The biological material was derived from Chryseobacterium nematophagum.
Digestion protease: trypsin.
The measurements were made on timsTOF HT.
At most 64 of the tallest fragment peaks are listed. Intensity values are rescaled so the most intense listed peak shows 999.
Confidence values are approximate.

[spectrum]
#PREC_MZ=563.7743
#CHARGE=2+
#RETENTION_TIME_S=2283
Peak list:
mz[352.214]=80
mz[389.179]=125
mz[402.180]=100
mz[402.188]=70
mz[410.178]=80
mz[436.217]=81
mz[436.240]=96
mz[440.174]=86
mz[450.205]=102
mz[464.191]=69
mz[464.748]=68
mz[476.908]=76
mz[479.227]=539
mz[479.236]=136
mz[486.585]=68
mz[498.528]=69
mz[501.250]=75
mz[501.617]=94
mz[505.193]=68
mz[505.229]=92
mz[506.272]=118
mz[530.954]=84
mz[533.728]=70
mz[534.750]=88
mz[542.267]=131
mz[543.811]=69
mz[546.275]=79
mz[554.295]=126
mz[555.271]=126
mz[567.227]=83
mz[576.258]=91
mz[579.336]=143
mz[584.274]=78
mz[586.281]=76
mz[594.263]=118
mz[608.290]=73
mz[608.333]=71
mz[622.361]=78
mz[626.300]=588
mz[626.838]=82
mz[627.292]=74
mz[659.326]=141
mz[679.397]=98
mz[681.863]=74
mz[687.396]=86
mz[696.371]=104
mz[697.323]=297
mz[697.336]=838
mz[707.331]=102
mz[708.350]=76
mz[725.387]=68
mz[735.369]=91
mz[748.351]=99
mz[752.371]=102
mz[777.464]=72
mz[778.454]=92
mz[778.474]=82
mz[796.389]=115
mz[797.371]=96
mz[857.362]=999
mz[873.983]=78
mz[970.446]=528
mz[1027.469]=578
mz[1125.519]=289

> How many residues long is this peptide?
The peptide is 11 residues long.

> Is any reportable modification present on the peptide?
Yes. Modification list: carbamidomethylation on C4.

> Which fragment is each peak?
y5 479.227; y6 626.300; y7 697.336; y8 857.362; y9 970.446; y10 1027.469; b5 501.250; y6-H2O 608.290; y10-H2O++ 505.229; internal-GLC(cam)A 402.180

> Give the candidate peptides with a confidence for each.
VGLC(cam)AFGMSGK
ID confidence: firm, 99%